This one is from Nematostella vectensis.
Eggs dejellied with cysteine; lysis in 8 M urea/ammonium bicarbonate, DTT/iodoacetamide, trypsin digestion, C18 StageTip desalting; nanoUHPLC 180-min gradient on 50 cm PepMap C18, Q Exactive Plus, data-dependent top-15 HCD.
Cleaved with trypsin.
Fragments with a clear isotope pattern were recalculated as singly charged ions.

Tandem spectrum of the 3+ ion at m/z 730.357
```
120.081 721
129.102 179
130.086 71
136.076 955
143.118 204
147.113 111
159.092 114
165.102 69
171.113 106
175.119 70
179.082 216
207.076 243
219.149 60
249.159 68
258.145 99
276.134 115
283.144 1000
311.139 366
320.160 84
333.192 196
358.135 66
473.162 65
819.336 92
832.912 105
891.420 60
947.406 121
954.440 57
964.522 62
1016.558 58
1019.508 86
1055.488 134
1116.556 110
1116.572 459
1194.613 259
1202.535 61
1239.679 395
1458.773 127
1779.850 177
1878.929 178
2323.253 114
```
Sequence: YFVDGGQDITEFKENIWK
Confidence: 90%
Also possible: none
Calculated monoisotopic mass: 2188.0477 Da
Cleavages seen: 7 of 17
Protein: Acyl-coenzyme A oxidase (NEMVEDRAFT_v1g237514, A7STV6)
Position in protein: 35-52
Species: Nematostella vectensis
Observed mass: 2188.049 Da
Order taken from the database: Y1-F2, G5-I9, T10-E11, F12-I16
Assignments:
F immonium	120.081
y1-H2O	129.102
y1-NH3	130.086
Y immonium	136.076
y1	147.113
W immonium	159.092
internal KE	258.145
a2	283.144
b2	311.139
y2	333.192
internal DGGQ	358.135
y14^2	832.912
y7	964.522
y9	1194.613
y15	1779.850
y16	1878.929